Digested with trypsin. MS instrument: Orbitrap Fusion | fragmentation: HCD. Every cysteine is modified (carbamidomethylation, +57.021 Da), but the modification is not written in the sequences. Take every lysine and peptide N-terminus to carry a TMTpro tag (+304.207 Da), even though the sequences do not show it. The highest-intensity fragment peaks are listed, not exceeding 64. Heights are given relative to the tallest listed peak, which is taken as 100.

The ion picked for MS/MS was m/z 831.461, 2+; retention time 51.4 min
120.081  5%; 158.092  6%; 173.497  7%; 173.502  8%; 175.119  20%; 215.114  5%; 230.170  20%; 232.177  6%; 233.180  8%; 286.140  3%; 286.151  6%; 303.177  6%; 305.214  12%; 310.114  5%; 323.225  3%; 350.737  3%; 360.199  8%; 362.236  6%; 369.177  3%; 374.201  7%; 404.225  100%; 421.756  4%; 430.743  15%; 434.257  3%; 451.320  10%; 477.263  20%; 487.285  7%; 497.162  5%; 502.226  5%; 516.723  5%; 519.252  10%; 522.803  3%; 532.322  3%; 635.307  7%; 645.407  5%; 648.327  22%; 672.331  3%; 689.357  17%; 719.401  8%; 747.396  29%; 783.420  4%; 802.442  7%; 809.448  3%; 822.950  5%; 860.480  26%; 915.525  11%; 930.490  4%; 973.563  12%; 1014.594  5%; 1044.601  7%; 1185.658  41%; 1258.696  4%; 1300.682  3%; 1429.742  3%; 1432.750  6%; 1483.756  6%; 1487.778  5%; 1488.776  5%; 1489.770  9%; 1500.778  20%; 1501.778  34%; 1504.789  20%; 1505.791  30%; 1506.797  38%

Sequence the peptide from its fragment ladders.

At charge 2+, a precursor m/z of 831.461 gives a neutral mass of 1660.907 Da.

y ladder, read from the C-terminal end, beginning with water plus a proton (19.018):
y1 175.119: +156.101 = R
y ion 303.177: +128.058 = a gap that could be Q, or A + G
y ion 404.225: +101.048 = T
y ion 519.252: +115.027 = D
y ion 689.357: +170.105 = a gap that could be A + V, or G + L/I
y ion 802.442: +113.085 = L/I
y ion 915.525: +113.083 = L/I
y ion 1014.594: +99.069 = V
y ion 1185.658: +171.064 = a gap that could be G + N
y ion 1300.682: +115.024 = D
Whole peptide (MH+) minus the last y ion: 361.23 = G with the terminal +304.21

Starting from a proton (1.007), the b series reads from the N-terminus:
b1 362.236: +361.229 = G with the terminal +304.21
b2 477.263: +115.027 = D
b4 648.327: +171.064 = a gap that could be G + N
b5 747.396: +99.069 = V
b6 860.480: +113.084 = L/I
b7 973.563: +113.083 = L/I
b8 1044.601: +71.038 = A
b10 1258.696: +214.095 = a gap that could be D + V

The complement of y 519.252 lies 99.07 from b 1044.601: V

The steps fix GD[gap 171.064]VLLAVDT[gap 128.058]R, where a mass stands for residues that they leave open. Mass does not tell L from I, so L stands for either.

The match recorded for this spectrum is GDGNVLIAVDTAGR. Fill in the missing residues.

Gap 171.064 -> GN (171.064)
Gap 128.058 -> AG (128.059)
The whole peptide comes to 1660.907 Da, against 1660.907 measured.

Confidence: high, 99%
Ions assigned: 158.092 is y(1)-NH3; 175.119 is y(1); 215.114 is y(2)-NH3; 286.140 is internal AVD; 286.151 is y(3)-NH3; 303.177 is y(3); 305.214 is cleaved tag; 362.236 is b(1); 404.225 is y(4); 477.263 is b(2); 502.226 is y(5)-NH3; 519.252 is y(5); 648.327 is b(4); 672.331 is y(7)-NH3; 689.357 is y(7); 719.401 is a(5); 747.396 is b(5); 802.442 is y(8); 822.950 is parent-NH3(2+); 860.480 is b(6); 915.525 is y(9); 973.563 is b(7); 1014.594 is y(10); 1044.601 is b(8); 1185.658 is y(12); 1258.696 is b(10); 1300.682 is y(13)